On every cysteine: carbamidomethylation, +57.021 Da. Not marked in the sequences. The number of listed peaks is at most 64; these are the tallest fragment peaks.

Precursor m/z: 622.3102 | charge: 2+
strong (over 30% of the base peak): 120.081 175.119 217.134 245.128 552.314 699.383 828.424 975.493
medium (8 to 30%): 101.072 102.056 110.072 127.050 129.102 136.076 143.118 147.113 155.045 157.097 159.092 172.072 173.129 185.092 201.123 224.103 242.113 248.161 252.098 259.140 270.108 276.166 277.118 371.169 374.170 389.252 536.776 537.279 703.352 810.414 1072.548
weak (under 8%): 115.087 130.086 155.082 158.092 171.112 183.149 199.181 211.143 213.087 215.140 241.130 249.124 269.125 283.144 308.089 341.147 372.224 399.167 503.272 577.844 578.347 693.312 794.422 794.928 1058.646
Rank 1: GNPFQ[Deamidated]FYLTR (near certain, 99%)
Calculated monoisotopic mass: 1242.6033 Da
Error: +2.0 ppm
Backbone bonds with an ion: 8 of 9
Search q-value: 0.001
Organism: Homo sapiens
Marked peaks: imm F 120.081; imm Y 136.076; b2-NH3 155.045; y1-NH3 158.092; b2 172.072; y1 175.119; LT internal 215.140; PF-CO internal 217.134; a3 241.130; PF internal 245.128; FQ[Deamidated]-CO internal 249.124; b3-NH3 252.098; y2-NH3 259.140; b3 269.125; y2 276.166; FQ[Deamidated] internal 277.118; y3-NH3 372.224; PFQ[Deamidated] internal 374.170; y3 389.252; b4-NH3 399.167; y8++ 536.776; y8++ 13C 537.279; y4 552.314; y5 699.383; y6-H2O 810.414; y6 828.424; y7 975.493; y8 1072.548

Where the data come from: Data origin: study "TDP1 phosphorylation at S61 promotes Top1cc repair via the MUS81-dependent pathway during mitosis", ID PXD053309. The biological source of the sample is Homo sapiens. The digest was prepared with trypsin. Spectra from Q Exactive, fragmentation method HCD.